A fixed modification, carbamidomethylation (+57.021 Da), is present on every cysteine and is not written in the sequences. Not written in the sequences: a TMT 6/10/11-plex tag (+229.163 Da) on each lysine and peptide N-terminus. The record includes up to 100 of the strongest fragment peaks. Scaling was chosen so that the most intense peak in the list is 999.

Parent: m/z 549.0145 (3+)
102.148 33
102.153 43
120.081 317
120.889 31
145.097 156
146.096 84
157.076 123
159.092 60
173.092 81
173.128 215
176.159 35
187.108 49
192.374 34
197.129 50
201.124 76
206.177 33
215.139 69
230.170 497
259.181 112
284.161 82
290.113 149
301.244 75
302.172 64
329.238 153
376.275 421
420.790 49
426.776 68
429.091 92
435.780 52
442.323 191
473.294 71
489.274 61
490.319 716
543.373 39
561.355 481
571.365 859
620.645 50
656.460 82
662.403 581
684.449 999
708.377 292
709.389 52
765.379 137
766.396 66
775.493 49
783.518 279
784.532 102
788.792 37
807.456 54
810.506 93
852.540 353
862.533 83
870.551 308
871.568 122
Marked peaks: 145.097 (int TA-CO) | 173.092 (int TA) | 173.128 (int SI-CO) | 187.108 (int VS) | 197.129 (int IT-H2O) | 201.124 (int SI) | 215.139 (int IT) | 230.170 (intact tag) | 284.161 (int SIT-H2O) | 301.244 (a1) | 302.172 (int SIT) | 329.238 (b1) | 376.275 (y1) | 442.323 (b2) | 473.294 (y2-NH3) | 490.319 (y2) | 543.373 (a3) | 561.355 (y3) | 571.365 (b3) | 662.403 (y4) | 684.449 (b4) | 775.493 (y5) | 783.518 (b5) | 852.540 (b6-H2O) | 870.551 (b6)
Best match: VLELVSITANK
Est. probability: 99%
Formula: C69[13C]8H135N15[15N]2O21
Mass error: -0.7 ppm
Explained intensity: 73%
Bonds covered: 10 of 10
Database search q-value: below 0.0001
From protein: Serine hydroxymethyltransferase (Shmt2, A6HQW0)

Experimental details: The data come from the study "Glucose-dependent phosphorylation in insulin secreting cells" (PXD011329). The sample under study is from Rattus norvegicus. Conditions of this sample: strain: INS-1E; material: cell lysate; medium: Krebs-Ringer bicarbonate HEPES buffer; multiplexed conditions: high glucose 16.7 mM and low glucose 2.5 mM at 5, 30 and 60 min. The proteins underwent trypsin digestion. Data were collected on LTQ Orbitrap Elite.